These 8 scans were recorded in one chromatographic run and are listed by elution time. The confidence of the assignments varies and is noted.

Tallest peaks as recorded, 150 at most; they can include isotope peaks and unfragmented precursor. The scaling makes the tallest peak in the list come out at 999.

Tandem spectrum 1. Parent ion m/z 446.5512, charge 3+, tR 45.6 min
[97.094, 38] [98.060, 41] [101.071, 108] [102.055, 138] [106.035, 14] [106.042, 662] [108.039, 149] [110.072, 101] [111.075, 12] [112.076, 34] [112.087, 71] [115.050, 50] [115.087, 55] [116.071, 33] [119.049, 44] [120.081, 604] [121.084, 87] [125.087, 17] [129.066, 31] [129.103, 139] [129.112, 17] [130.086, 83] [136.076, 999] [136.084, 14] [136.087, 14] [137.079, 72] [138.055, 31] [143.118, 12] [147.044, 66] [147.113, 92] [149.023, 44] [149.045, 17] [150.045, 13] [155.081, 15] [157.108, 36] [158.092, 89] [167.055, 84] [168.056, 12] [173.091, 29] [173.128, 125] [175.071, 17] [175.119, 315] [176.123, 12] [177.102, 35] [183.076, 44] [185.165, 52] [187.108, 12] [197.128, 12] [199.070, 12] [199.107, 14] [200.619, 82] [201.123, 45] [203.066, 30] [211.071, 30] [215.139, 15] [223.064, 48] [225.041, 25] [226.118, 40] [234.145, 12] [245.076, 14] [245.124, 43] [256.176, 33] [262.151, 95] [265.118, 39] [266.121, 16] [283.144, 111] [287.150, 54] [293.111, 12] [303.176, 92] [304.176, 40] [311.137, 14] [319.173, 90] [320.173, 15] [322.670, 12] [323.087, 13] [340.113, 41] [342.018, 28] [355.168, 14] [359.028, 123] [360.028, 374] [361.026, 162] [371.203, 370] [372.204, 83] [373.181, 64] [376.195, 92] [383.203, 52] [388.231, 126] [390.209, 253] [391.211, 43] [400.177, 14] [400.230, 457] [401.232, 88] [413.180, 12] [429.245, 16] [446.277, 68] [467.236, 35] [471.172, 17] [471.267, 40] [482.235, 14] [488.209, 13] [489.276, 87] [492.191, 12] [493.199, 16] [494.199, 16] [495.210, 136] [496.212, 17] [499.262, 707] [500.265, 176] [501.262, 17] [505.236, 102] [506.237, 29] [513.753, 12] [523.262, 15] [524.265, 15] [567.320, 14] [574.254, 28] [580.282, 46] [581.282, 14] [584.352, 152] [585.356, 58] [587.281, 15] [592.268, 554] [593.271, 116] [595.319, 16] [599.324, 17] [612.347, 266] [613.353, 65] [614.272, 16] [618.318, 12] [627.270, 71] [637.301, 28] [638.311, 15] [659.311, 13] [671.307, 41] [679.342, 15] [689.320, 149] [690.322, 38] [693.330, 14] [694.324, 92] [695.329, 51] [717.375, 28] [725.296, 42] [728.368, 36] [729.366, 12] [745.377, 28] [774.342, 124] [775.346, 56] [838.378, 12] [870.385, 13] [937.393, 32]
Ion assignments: 175.119 y1 +R, 303.176 y3 +GA, 400.230 y4 +P, 200.619 y4^2, 870.385 y8, 513.753 y9^2 +R, 587.281 y10^2 +F, 311.137 b2 +YF, 467.236 b3 +R, 693.330 b5 +PE, 937.393 b7 +ED, 157.108 y1-H2O, 158.092 y1-NH3, 383.203 y4-NH3, 627.270 y6-NH3, 505.236 y9-NH3^2, 283.144 a2, 226.118 PGA internal, 471.172 PEED internal, 102.055 Imm-E, 112.087 Imm-R-NH3, 120.081 Imm-F, 129.112 Imm-R, 136.076 Imm-Y, 121.084 Imm-F 13C, 137.079 Imm-Y 13C, 176.123 y1 13C, 201.123 y4^2 13C, 401.232 y4 13C
Candidates, best first:
1. YFRPEEDPGAR isolated at M+1 [0.99]

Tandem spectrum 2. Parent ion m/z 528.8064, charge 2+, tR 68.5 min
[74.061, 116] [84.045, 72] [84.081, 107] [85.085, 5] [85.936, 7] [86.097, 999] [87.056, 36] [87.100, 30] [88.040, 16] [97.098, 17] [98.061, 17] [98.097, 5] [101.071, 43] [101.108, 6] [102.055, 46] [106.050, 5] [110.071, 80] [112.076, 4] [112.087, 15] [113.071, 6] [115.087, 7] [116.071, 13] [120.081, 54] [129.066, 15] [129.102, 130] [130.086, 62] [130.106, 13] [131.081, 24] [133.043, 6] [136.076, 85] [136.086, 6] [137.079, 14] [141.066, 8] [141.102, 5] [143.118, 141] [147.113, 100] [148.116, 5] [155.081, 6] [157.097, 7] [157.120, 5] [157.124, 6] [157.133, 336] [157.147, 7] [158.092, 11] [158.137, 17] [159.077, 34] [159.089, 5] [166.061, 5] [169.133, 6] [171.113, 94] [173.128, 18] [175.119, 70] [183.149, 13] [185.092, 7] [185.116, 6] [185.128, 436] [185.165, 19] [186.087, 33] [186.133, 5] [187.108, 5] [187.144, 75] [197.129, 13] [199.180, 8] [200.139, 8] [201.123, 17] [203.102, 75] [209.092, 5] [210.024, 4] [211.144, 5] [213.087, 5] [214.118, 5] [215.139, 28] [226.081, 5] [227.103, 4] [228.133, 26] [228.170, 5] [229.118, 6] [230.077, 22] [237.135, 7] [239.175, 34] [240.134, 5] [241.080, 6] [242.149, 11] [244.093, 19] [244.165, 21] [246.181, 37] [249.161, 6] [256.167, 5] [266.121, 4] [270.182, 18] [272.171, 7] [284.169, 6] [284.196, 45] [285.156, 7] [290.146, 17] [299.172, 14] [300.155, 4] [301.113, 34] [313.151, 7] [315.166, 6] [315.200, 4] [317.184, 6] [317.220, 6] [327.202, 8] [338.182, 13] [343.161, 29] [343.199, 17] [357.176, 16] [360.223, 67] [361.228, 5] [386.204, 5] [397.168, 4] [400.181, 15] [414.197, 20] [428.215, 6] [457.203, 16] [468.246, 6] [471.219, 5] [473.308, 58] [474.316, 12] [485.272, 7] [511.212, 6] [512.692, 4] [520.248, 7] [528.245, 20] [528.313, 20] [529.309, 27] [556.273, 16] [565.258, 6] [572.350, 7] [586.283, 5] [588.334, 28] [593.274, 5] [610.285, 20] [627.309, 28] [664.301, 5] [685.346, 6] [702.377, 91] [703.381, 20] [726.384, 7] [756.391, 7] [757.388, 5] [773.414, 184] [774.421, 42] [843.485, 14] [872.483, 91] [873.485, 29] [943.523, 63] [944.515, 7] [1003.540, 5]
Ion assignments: 147.113 y1 +K, 246.181 y2 +V, 360.223 y3 +N, 473.308 y4 +L, 588.334 y5 +N[Deamidated], 702.377 y6 +N, 773.414 y7 +A, 872.483 y8 +V, 943.523 y9 +A, 185.128 b2 +IA, 284.196 b3 +V, 129.102 y1-H2O, 130.086 y1-NH3, 228.170 y2-H2O, 343.199 y3-NH3, 685.346 y6-NH3, 756.391 y7-NH3, 157.133 a2, 143.118 AV-CO internal, 158.092 AN-CO internal, 171.113 AV internal, 186.087 AN internal, 200.139 LN-CO internal, 201.123 N[Deamidated]L-CO internal, 214.118 NV internal, 228.133 LN internal, 229.118 N[Deamidated]L internal, 230.077 NN[Deamidated] internal, 242.149 AVA internal, 285.156 VAN internal, 301.113 ANN[Deamidated] internal, 327.202 LNV internal, 343.161 NN[Deamidated]L internal, 400.181 VANN[Deamidated] internal, 414.197 ANN[Deamidated]L internal, 457.203 NN[Deamidated]LN internal, 84.081 Imm-K-NH3, 86.097 Imm-L/I, 87.056 Imm-N, 101.108 Imm-K, 85.085 Imm-K-NH3 13C, 87.100 Imm-L/I 13C, 130.106 y1-H2O 13C, 148.116 y1 13C, 158.137 a2 13C, 186.133 b2 13C, 361.228 y3 13C, 474.316 y4 13C, 703.381 y6 13C, 757.388 y7-NH3 13C, 774.421 y7 13C, 873.485 y8 13C
Candidates, best first:
1. IAVANN[Deamidated]LNVK [0.95]

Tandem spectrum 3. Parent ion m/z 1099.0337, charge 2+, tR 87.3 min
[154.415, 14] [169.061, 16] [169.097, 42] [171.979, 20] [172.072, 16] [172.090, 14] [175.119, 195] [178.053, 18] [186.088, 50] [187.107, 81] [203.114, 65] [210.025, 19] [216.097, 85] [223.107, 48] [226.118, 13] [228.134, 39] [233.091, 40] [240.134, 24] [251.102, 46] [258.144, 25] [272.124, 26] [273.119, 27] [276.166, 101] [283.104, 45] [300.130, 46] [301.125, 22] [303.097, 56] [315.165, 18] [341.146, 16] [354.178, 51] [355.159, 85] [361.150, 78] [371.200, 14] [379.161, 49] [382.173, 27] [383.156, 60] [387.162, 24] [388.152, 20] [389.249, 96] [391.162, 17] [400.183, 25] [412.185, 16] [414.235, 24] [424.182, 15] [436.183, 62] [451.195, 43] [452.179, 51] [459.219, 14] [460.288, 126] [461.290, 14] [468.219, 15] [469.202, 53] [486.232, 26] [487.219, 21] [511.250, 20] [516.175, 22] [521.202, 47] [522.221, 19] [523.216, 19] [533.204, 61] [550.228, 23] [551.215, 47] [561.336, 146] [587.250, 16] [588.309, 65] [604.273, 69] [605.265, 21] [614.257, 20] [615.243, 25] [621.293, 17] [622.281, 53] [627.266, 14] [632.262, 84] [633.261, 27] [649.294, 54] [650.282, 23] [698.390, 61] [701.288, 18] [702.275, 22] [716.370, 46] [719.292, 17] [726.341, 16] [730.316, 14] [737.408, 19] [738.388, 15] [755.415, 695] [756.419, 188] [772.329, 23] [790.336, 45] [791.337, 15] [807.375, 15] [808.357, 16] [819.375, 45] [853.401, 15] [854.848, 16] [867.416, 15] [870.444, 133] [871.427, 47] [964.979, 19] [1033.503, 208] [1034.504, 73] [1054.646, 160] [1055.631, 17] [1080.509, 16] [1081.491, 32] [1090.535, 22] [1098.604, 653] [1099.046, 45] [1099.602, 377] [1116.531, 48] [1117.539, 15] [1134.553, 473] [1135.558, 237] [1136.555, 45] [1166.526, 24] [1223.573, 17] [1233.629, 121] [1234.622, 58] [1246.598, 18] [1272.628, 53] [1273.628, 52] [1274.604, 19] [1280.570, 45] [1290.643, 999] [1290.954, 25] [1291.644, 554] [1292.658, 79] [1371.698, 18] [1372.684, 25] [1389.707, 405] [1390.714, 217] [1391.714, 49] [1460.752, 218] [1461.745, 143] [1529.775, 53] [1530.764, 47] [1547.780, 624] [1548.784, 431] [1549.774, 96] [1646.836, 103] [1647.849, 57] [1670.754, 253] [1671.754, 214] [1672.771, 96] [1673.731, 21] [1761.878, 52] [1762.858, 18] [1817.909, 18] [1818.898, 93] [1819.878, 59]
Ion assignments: 175.119 y1 +R, 276.166 y2 +T, 389.249 y3 +L, 460.288 y4 +A, 561.336 y5 +T, 698.390 y6 +H, 755.415 y7 +G, 870.444 y8 +D, 1033.503 y9 +Y, 1134.553 y10 +T, 1233.629 y11 +V, 1290.643 y12 +G, 1389.707 y13 +V, 1460.752 y14 +A, 1547.780 y15 +S, 1646.836 y16 +V, 1761.878 y17 +N[Deamidated], 1818.898 y18 +G, 251.102 b2 +YS, 379.161 b3 +Q, 436.183 b4 +G, 551.215 b5 +N[Deamidated], 650.282 b6 +V, 737.408 y7-H2O, 738.388 y7-NH3, 1272.628 y12-H2O, 1371.698 y13-H2O, 1372.684 y13-NH3, 1529.775 y15-H2O, 964.979 y19-H2O^2, 233.091 b2-H2O, 361.150 b3-H2O, 533.204 b5-H2O, 632.262 b6-H2O, 790.336 b8-H2O, 223.107 a2, 523.216 a5, 622.281 a6, 169.097 VS-H2O internal, 186.088 QG internal, 187.107 VS internal, 216.097 SQ internal, 228.134 AVG internal, 240.134 VSA-H2O internal, 258.144 VSA internal, 272.124 GN[Deamidated]V internal, 273.119 SQG internal, 315.165 SAVG internal, 400.183 QGN[Deamidated]V internal, 461.290 y4 13C, 633.261 b6-H2O 13C, 756.419 y7 13C, 791.337 b8-H2O 13C, 1034.504 y9 13C, 1135.558 y10 13C, 1136.555 y10 13C2, 1273.628 y12-H2O 13C, 1291.644 y12 13C, 1292.658 y12 13C2, 1390.714 y13 13C, 1391.714 y13 13C2, 1461.745 y14 13C, 1548.784 y15 13C, 1549.774 y15 13C2, 1647.849 y16 13C
Candidates, best first:
1. YSQGN[Deamidated]VSAVGVTYDGHTALTR [0.80]
2. YSQGNVSAVGVTYDGHTALTR isolated at M+1 [0.20]

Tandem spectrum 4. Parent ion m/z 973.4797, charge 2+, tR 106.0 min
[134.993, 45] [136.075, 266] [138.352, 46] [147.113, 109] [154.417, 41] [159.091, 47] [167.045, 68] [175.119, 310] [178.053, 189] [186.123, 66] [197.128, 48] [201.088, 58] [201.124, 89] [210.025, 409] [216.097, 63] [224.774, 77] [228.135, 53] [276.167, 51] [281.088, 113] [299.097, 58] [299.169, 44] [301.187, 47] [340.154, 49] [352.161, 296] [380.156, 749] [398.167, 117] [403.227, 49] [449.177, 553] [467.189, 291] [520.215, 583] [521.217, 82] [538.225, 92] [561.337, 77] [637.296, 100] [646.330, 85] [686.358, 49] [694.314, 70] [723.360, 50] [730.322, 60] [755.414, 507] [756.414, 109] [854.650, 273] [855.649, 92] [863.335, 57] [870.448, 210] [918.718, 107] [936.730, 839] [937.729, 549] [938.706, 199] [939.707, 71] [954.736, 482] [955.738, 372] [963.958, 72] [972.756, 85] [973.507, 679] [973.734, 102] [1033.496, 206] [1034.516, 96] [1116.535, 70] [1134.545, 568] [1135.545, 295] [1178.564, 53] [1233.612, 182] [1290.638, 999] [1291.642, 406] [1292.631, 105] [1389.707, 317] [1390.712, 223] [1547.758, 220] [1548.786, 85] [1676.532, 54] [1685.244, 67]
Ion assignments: 175.119 y1 +R, 276.167 y2 +T, 561.337 y5 +TAL, 755.414 y7 +GH, 870.448 y8 +D, 1033.496 y9 +Y, 1134.545 y10 +T, 1233.612 y11 +V, 1290.638 y12 +G, 1389.707 y13 +V, 1547.758 y15 +SA, 1116.535 y10-H2O, 686.358 y13-H2O^2, 228.135 AVG internal, 136.075 Imm-Y, 756.414 y7 13C, 1135.545 y10 13C, 1291.642 y12 13C, 1390.712 y13 13C
Candidates, best first:
1. QGNVSAVGVTYDGHTALTR [0.90]

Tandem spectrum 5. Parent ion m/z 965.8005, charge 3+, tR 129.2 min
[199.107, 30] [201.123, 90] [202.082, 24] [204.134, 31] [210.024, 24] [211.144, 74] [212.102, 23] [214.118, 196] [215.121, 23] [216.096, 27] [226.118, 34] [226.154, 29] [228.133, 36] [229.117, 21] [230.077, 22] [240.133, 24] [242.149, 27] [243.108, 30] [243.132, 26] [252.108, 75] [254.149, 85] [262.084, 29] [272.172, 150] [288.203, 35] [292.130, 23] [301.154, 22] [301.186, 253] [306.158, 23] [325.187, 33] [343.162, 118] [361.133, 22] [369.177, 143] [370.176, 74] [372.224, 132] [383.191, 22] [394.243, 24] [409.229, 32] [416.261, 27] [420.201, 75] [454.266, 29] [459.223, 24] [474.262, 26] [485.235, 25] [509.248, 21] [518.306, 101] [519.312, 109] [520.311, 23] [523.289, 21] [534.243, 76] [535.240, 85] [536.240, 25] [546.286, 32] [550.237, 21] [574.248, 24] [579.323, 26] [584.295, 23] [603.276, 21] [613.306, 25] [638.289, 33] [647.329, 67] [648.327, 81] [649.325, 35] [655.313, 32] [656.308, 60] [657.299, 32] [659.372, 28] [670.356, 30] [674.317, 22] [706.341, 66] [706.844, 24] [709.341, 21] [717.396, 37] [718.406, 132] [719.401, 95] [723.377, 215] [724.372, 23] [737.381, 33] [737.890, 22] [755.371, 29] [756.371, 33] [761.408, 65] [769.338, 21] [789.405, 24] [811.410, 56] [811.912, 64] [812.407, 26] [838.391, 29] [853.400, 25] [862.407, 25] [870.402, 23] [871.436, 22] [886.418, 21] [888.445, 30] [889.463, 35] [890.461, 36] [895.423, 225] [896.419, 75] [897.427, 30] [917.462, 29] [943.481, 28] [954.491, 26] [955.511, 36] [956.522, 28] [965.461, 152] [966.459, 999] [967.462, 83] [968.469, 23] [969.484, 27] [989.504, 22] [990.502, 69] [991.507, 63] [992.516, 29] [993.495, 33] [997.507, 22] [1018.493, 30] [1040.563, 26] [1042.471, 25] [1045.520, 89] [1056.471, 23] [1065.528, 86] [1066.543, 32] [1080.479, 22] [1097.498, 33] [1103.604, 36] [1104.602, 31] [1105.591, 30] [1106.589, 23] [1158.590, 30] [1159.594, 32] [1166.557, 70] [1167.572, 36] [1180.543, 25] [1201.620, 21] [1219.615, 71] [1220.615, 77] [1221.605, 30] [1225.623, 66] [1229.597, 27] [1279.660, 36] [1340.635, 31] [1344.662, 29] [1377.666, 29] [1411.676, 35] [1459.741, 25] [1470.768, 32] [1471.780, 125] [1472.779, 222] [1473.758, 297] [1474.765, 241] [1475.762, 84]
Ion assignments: 204.134 y2 +GK, 301.186 y3 +P, 372.224 y4 +A, 1040.563 y10, 252.108 b2 +NH, 509.248 b4 +KE, 638.289 b5 +E, 769.338 b6 +M, 1097.498 b9 +SQL, 454.266 y5-NH3, 811.912 y16-H2O^2, 1080.479 b9-NH3, 1180.543 b10-H2O, 812.407 y16-H2O^2 13C
Candidates, best first:
1. NHKEEMSQLTGQNSGDVNVEINVAPGK [0.25]
2. GEDGEMVKLEN[Deamidated]LFEALNNKNC[Carbamidomethyl]QALR isolated at M+2 [0.15]
3. GEDGEMVKLENLFEALNNKN[Deamidated]C[Carbamidomethyl]QALR isolated at M+2 [0.05]

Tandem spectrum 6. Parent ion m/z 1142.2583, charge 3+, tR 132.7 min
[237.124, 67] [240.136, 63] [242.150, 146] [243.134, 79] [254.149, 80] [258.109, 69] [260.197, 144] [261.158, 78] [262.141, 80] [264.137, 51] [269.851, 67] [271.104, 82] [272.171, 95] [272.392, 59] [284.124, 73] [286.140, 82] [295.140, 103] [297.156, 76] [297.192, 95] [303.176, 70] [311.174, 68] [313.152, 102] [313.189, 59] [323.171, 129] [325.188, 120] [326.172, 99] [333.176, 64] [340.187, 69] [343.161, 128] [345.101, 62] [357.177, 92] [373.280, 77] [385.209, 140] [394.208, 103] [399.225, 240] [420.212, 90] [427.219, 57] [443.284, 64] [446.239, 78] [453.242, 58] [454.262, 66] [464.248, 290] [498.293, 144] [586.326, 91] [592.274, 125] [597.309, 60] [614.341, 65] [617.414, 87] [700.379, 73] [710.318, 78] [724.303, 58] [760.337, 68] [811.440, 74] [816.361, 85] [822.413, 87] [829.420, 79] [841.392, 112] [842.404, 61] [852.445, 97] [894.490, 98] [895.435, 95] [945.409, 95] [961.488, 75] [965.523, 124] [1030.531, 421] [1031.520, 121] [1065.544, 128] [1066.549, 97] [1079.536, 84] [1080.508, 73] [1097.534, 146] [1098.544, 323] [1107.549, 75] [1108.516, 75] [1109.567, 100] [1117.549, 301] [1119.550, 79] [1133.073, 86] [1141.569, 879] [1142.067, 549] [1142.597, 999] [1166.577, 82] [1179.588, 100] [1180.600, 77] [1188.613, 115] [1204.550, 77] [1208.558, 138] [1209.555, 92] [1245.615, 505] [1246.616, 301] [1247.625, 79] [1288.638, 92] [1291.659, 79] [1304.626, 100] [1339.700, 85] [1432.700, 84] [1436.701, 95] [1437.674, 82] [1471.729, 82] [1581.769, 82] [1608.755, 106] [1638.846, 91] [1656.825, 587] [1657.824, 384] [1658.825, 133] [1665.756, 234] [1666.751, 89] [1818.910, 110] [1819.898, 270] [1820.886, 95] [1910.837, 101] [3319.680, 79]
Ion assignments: 262.141 y2 +DK, 333.176 y3 +A, 592.274 y5 +QM, 1030.531 y9, 1117.549 y10 +S, 1188.613 y11 +A, 1245.615 y12 +G, 1656.825 y17, 399.225 b4, 498.293 b5 +V, 811.440 b8 +IEA, 394.208 y7-NH3^2, 1638.846 y17-H2O, 961.488 y20-H2O^2, 286.140 DVA internal, 313.152 PGAS internal, 340.187 PEL internal, 343.161 DGGI internal, 385.209 DVAV internal, 427.219 SPEL internal, 1246.616 y12 13C, 1247.625 y12 13C2, 1657.824 y17 13C, 1658.825 y17 13C2
Candidates, best first:
1. IDVAVIEASAITEDGGIIPGASVGASPELVQMADK isolated at M+1 [0.90]

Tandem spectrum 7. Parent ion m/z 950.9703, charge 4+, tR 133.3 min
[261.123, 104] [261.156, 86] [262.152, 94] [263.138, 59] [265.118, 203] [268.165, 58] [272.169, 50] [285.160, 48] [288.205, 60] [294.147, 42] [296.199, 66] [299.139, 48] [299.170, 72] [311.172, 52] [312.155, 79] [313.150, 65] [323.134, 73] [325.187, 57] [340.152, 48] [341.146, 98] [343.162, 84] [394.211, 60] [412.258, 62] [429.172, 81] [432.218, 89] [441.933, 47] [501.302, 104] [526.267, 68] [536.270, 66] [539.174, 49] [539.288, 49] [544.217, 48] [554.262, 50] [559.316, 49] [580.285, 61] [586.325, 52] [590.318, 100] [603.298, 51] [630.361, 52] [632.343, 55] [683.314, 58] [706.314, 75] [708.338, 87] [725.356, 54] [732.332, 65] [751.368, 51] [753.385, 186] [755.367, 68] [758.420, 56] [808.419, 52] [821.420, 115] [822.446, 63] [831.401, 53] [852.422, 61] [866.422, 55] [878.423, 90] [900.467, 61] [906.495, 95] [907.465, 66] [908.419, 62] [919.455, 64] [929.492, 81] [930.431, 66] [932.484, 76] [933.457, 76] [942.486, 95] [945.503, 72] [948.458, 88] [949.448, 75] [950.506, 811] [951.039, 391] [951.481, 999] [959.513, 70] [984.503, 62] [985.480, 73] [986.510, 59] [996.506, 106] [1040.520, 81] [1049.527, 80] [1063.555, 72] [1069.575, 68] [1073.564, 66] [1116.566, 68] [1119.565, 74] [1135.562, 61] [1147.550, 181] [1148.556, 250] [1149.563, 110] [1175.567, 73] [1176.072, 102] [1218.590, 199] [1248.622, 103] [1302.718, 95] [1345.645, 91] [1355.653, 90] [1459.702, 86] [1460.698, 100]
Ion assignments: 580.285 y4, 708.338 y5 +Q, 821.420 y6 +L, 984.503 y7 +Y, 1147.550 y8 +Y, 1218.590 y9 +A, 1355.653 y10 +H, 985.480 y15^2, 1175.567 y19^2, 265.118 b2 +TY, 725.356 b13^2, 1148.556 y8 13C, 1149.563 y8 13C2, 1176.072 y19^2 13C
Candidates, best first:
1. TYAN[Deamidated]QDPVVGQFKPLLGIDAWEHAYYLQYQNR isolated at M+2 [0.55]
2. TYANQ[Deamidated]DPVVGQFKPLLGIDAWEHAYYLQYQNR isolated at M+2 [0.15]
3. TYANQDPVVGQFKPLLGIDAWEHAYYLQYQNR isolated at M+3 [0.10]
4. TYANQDPVVGQ[Deamidated]FKPLLGIDAWEHAYYLQYQNR isolated at M+2 [0.10]

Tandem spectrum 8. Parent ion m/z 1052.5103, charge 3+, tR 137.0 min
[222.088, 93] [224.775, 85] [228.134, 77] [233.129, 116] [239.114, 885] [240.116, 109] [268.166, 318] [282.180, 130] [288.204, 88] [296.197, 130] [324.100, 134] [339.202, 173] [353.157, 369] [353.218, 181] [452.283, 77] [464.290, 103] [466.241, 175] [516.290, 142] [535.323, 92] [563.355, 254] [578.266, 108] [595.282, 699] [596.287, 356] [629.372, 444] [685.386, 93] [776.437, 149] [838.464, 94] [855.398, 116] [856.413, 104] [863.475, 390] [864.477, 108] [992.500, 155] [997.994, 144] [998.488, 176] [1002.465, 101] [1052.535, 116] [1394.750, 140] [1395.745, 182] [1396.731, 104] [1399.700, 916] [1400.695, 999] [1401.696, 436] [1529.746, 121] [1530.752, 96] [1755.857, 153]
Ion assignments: 1400.695 y25^2, 239.114 b2 +TH, 353.157 b3 +N, 240.116 b2 13C
Candidates, best first:
1. THNSALEYNIFEGM[Oxidation]EC[Carbamidomethyl]RGSPLVVISQGK isolated at M+3 [0.35]

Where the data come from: Proteomic analysis of residues from an archaeological Ptolemaic Egyptian vase, to identify the ingredients of a ritual drink, alongside ancient DNA, metabolomics and synchrotron analyses. A single pulverized vase sample was processed by two preparations: direct peptide extraction and SDS protein digestion. Sample conditions: material: archaeological vase residue (pulverized pottery); extract: SDS digest with trypsin (S-Trap). Cleavage enzyme: trypsin. Acquisition details: instrument Q Exactive Plus, fragmentation HCD.